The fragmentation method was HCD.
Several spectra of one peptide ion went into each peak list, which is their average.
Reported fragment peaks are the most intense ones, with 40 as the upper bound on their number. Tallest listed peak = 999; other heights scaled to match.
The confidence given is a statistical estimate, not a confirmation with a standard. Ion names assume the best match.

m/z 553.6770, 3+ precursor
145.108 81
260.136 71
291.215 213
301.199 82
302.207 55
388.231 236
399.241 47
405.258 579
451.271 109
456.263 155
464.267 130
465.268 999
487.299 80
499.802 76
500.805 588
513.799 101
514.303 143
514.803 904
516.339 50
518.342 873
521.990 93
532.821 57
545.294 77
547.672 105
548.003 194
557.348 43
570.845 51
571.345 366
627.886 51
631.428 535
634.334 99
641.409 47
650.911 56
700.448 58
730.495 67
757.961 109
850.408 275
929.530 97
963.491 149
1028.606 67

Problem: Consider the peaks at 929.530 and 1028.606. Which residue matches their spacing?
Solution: The peaks are 99.076 apart, matching valine (V) with residue mass 99.068.

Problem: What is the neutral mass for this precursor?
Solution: First m/z − 1.00728, then × 3: 1658.009 Da.

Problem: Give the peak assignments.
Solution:
  291.215 y1
  405.258 y2
  518.342 y3
  631.428 y4
  730.495 y5
  650.911 y9++
  700.448 y10++
  260.136 b1
  929.530 b6
  465.268 b6++
  1028.606 b7
  514.803 b7++
  571.345 b8++
  627.886 b9++
  388.231 y2-NH3
  399.241 b5-H2O++
  456.263 b6-H2O++
  547.672 parent-H2O+++
  548.003 parent-NH3+++
  145.108 intact tag

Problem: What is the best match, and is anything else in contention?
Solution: (+144.10)-DVK(+144.10)PSNVLINK(+144.10)
P(correct): 0.95

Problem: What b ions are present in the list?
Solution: b1, b6, b7, b8 and b9.

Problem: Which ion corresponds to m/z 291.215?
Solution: m/z 291.215 is y1: the last residue (K), charge 1+.

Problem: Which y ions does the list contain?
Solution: y1, y2, y3, y4, y5, y9 and y10.